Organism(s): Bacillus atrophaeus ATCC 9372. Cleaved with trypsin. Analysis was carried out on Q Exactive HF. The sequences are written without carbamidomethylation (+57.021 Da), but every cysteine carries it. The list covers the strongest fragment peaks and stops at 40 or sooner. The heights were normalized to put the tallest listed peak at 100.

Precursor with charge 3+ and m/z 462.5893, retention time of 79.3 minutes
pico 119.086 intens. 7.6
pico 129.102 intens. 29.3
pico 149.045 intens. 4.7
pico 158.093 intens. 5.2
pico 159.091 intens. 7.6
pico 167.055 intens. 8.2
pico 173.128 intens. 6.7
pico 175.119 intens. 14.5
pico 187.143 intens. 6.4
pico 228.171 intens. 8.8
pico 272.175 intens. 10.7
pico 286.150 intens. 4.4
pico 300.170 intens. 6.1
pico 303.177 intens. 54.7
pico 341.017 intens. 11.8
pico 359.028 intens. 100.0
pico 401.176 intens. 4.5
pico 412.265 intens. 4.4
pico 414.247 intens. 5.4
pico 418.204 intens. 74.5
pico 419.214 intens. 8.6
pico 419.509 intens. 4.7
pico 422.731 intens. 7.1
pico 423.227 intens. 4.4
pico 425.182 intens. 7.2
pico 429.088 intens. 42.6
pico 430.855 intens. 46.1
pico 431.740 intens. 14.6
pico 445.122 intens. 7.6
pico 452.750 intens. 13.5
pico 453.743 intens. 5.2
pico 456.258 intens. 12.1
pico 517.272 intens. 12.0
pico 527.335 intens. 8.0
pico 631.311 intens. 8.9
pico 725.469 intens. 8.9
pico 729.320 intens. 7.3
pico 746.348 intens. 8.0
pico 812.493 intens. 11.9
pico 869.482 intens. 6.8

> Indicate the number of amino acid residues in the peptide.
12 amino acid residues.

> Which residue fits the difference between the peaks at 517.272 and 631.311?
The gap is 114.039, which matches asparagine (N), residue mass 114.043.

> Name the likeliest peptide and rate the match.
{"VKWILDNVDGAR": "99%"}

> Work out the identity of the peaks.
y1-17 = 158.09, Imm-W = 159.09, y1 = 175.12, b2 = 228.17, y3-17 = 286.15, y3 = 303.18, y4-17 = 401.18, b3 = 414.25, y4 = 418.20, y5 = 517.27, b4 = 527.34, y6 = 631.31, y7-17 = 729.32, y7 = 746.35, b7 = 869.48

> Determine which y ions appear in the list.
y1, y3, y4, y5, y6 and y7.

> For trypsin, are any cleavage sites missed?
Uncut after K2; total 1.

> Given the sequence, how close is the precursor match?
The error is -0.2 ppm relative to the theoretical m/z of 462.5894.

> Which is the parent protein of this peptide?
Glycerol kinase (glpK, A0ABM5LU50), residues 140 to 151.